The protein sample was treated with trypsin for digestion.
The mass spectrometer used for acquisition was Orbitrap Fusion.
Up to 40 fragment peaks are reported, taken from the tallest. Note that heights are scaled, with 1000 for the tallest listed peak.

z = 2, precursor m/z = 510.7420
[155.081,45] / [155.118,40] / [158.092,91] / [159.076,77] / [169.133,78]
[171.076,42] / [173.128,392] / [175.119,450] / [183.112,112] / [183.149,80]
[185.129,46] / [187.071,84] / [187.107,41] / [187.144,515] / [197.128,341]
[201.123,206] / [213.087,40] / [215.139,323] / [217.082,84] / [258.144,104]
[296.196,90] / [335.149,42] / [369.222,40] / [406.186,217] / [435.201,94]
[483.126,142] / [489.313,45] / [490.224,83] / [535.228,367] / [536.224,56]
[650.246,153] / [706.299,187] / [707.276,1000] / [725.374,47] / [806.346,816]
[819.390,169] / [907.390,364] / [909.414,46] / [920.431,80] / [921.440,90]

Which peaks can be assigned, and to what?
175.119 y1 +R; 335.149 y3 +GC; 406.186 y4 +A; 535.228 y5 +E; 707.276 y7 +GD; 806.346 y8 +V; 907.390 y9 +T; 215.139 b2 +IT; 158.092 y1-NH3; 197.128 b2-H2O; 296.196 b3-H2O; 187.144 a2; 173.128 int. TV-CO; 183.112 int. TV-H2O; 201.123 int. TV; 258.144 int. TVG

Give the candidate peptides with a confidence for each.
ITVGDEAGCR
Estimated confidence: very strong, 99%

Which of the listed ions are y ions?
y1, y3, y4, y5, y7, y8 and y9.

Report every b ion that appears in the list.
b2.